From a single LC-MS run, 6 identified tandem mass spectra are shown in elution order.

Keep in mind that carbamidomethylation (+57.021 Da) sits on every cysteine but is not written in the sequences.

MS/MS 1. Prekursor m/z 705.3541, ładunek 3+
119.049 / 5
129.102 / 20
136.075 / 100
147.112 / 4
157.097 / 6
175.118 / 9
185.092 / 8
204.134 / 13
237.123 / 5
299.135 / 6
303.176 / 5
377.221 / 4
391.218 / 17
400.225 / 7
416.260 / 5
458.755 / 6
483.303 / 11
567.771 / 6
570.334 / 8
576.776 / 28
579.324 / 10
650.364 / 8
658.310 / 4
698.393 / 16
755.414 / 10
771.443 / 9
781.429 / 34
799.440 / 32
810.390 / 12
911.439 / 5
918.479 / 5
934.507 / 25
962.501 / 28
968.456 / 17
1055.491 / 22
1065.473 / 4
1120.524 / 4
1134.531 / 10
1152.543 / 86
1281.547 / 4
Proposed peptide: VRGAVSQTYPSGTCAYIQR (prob. 0.99)
Elemental formula: C90H144N28O29S
Cleavages seen: 14 of 18
Protein match: Oxidized low-density lipoprotein receptor 1 (OLR1, P78380)
Taxon: Homo sapiens
Ion assignments:
* 136.075 = imm Y
* 1152.543 = y10
* 781.429 = b8-H2O
* 799.440 = b8
* 576.776 = y10++
* 962.501 = b9
* 934.507 = a9
* 1055.491 = y9
* 968.456 = y8
* 391.218 = b8-H2O++
* 698.393 = b7
* 810.390 = y6
* 483.303 = b5
* 1134.531 = y10-H2O
* 579.324 = y4
* 771.443 = a8
* 175.118 = y1
* 185.092 = internal-PS
* 650.364 = y5
* 570.334 = b6
* 400.225 = b8++
* 157.097 = internal-PS-CO
* 567.771 = y10-H2O++
* 416.260 = y3
* 303.176 = y2
* 911.439 = y7
* 658.310 = y11++

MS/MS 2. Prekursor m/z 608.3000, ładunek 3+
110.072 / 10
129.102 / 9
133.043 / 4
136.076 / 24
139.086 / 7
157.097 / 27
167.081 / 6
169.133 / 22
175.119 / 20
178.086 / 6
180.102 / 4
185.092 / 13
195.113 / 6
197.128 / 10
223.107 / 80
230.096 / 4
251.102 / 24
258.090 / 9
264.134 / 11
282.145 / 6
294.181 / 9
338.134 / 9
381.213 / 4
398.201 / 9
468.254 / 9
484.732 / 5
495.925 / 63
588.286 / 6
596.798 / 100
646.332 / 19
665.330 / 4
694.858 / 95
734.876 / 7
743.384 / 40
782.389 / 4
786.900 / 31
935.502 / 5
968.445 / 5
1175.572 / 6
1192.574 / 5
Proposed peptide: SYSPPVPCPVGSTYRR (prob. 0.90)
Elemental formula: C80H123N23O24S
Cleavages seen: 7 of 15
Protein match: Sortilin-related receptor (SORL1, Q92673)
Taxon: Homo sapiens
Ion assignments:
* 596.798 = y10++
* 694.858 = y12++
* 223.107 = a2
* 495.925 = y13+++
* 743.384 = y13++
* 786.900 = y14++
* 157.097 = internal-VG
* 251.102 = b2
* 136.076 = imm Y
* 169.133 = internal-PV-CO
* 175.119 = y1
* 646.332 = y11++
* 185.092 = internal-SP
* 264.134 = internal-SPP-H2O
* 197.128 = internal-PV
* 258.090 = internal-PC
* 294.181 = internal-PPV
* 468.254 = y8++
* 338.134 = b3
* 129.102 = internal-VG-CO
* 734.876 = y13-NH3++
* 282.145 = internal-SPP
* 588.286 = y10-NH3++
* 167.081 = internal-SP-H2O
* 195.113 = internal-PP
* 935.502 = y8
* 230.096 = internal-PC-CO
* 381.213 = internal-SPPV
* 665.330 = y5-NH3
* 133.043 = imm C(cam)

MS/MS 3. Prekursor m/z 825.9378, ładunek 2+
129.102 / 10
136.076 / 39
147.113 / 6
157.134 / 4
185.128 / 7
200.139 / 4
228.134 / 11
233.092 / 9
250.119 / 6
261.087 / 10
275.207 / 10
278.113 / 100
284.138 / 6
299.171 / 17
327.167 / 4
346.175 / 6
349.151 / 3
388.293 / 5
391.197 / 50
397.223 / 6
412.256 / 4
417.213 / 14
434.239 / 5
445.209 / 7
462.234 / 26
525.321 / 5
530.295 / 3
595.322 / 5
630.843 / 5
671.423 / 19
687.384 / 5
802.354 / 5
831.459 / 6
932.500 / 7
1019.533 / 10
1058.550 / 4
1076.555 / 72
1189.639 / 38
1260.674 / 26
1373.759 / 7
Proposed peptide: YNLAIGSTCPWLKK (prob. 0.99)
Elemental formula: C76H119N19O20S
Cleavages seen: 11 of 13
Protein match: Protein AMBP (AMBP, P02760)
Taxon: Homo sapiens
Ion assignments:
* 278.113 = b2
* 1076.555 = y9
* 391.197 = b3
* 136.076 = imm Y
* 1189.639 = y10
* 462.234 = b4
* 1260.674 = y11
* 671.423 = y5
* 299.171 = internal-NLA
* 228.134 = internal-NL
* 129.102 = y1-H2O
* 261.087 = b2-NH3
* 1019.533 = y8
* 275.207 = y2
* 1373.759 = y12
* 445.209 = b4-NH3
* 185.128 = internal-LA
* 932.500 = y7
* 397.223 = internal-PWL
* 831.459 = y6
* 284.138 = internal-PW
* 250.119 = a2
* 147.113 = y1
* 595.322 = y10++
* 687.384 = y12++
* 525.321 = internal-PWLK
* 434.239 = a4
* 388.293 = y3
* 630.843 = y11++
* 157.134 = internal-LA-CO
* 200.139 = internal-NL-CO
* 412.256 = internal-NLAI
* 1058.550 = y9-H2O

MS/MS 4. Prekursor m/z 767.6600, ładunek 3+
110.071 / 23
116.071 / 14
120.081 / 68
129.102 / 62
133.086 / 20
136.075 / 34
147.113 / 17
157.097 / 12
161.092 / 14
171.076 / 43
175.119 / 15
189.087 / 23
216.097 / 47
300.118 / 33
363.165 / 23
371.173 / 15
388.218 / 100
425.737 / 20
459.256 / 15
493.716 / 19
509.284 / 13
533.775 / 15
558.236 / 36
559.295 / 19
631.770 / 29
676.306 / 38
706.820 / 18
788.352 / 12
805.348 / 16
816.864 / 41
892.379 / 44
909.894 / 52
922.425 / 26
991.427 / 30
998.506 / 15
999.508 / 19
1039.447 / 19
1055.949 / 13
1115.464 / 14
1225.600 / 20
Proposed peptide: (carb)-INHCRFDEFFSEGCAPGSK (prob. 0.90)
Elemental formula: C98H141N29O32S2
Cleavages seen: 10 of 18
Protein match: Serotransferrin (TF, P02787)
Taxon: Homo sapiens
Ion assignments:
* 388.218 = y4
* 120.081 = imm F
* 129.102 = a1
* 892.379 = y9
* 676.306 = y7
* 558.236 = b8++
* 631.770 = b9++
* 110.071 = imm H
* 1039.447 = y10
* 493.716 = b7++
* 147.113 = y1
* 805.348 = y8
* 459.256 = y5
* 1115.464 = b8
* 157.097 = b1

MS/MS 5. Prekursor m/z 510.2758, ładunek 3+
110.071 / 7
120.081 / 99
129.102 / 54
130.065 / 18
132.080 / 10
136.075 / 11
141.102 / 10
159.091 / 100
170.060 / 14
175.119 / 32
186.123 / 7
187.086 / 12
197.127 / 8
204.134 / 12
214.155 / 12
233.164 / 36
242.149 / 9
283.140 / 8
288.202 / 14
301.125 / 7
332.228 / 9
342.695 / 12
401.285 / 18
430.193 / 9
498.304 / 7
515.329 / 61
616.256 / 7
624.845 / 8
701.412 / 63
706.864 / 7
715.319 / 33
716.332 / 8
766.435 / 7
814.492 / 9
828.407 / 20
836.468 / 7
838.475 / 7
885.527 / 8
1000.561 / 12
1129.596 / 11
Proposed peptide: VN(deam)GKEDAIWNLLR (prob. 0.99)
Elemental formula: C68H109N19O21
Cleavages seen: 9 of 12
Protein match: Lactotransferrin (LTF, P02788)
Taxon: Homo sapiens
Ion assignments:
* 159.091 = imm W
* 701.412 = y5
* 515.329 = y4
* 715.319 = b7
* 175.119 = y1
* 828.407 = b8
* 401.285 = y3
* 288.202 = y2
* 342.695 = y5-NH3++
* 1000.561 = y8
* 1129.596 = y9
* 430.193 = internal-N(deam)GKE
* 814.492 = y6
* 885.527 = y7
* 186.123 = internal-GK
* 498.304 = y4-NH3
* 706.864 = y12-NH3++

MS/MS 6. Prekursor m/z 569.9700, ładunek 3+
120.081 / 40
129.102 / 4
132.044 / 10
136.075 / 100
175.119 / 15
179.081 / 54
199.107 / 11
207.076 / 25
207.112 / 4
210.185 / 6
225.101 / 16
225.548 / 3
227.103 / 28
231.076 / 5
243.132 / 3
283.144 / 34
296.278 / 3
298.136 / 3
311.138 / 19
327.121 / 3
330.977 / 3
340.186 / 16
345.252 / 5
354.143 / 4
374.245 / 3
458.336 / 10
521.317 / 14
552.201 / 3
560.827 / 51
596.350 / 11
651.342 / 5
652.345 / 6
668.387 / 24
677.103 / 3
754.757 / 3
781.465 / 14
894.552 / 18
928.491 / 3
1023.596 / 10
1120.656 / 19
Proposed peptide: (carb)-YFYAPELLFFAKR (prob. 0.99)
Elemental formula: C86H118N18O19
Cleavages seen: 11 of 12
Protein match: Albumin (ALB, P02768)
Taxon: Homo sapiens
Ion assignments:
* 136.075 = imm Y
* 179.081 = a1
* 560.827 = y9++
* 120.081 = imm F
* 283.144 = internal-FY-CO
* 227.103 = internal-PE
* 207.076 = b1
* 668.387 = y5
* 311.138 = internal-FY
* 1120.656 = y9
* 894.552 = y7
* 340.186 = internal-PEL
* 175.119 = y1
* 781.465 = y6
* 521.317 = y4
* 596.350 = y10++
* 199.107 = internal-PE-CO
* 1023.596 = y8
* 354.143 = b2
* 243.132 = internal-EL
* 374.245 = y3

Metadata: The sample is from Homo sapiens. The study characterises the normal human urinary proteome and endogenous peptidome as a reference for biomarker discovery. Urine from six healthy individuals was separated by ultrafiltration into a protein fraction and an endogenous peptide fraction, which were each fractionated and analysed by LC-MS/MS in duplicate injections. Experimental condition: material: urine; clinical group: healthy; extract: protein fraction (ultrafiltration retentate, digested); fraction: fraction 6; method: LC-MS/MS, Q Exactive. These are HCD spectra.